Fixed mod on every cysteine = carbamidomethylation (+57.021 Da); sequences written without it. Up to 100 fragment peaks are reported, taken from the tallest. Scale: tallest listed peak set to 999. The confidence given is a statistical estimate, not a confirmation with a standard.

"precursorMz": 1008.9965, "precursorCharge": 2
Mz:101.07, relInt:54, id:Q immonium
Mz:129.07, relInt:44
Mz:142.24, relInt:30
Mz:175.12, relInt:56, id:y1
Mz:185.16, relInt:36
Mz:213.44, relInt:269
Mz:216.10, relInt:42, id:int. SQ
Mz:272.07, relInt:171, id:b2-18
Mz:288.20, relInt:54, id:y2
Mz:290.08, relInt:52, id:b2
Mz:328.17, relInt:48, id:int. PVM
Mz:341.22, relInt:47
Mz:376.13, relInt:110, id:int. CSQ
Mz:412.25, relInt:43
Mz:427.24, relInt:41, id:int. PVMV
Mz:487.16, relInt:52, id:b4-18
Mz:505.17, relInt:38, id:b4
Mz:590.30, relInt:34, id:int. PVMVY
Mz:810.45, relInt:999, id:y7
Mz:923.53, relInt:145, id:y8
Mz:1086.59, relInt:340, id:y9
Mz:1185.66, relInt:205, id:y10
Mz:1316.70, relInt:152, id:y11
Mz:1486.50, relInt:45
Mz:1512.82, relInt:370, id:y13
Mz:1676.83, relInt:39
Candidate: ECSQPVMVYIPPQAELR (0.99)
Modified residues: only the fixed ones | Calculated mass: 2015.9809 Da | Precursor error: -1.2 ppm | Explained intensity: 84% | Backbone bonds with an ion: 9 of 16 | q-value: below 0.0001 | Source protein: Acetyl-CoA carboxylase 1 (Acaca, Q5SWU9) | Position in protein: 2072-2088 | Organism: Mus musculus | Residues the ladder does not order: E1-C2, S3-Q4, P5-V6, P11-E15

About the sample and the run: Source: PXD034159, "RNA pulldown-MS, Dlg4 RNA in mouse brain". The sample originates from Mus musculus. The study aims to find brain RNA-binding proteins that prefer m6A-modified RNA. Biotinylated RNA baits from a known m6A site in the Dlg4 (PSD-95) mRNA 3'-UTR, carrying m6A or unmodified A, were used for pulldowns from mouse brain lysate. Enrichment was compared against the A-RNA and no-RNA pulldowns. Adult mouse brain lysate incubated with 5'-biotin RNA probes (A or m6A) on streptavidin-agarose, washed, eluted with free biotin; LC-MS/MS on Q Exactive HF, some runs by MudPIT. Sample details: material: brain lysate; extract: RNA pulldown eluate (biotin elution). The sample was digested using trypsin. What were the spectra measured on? Q Exactive HF.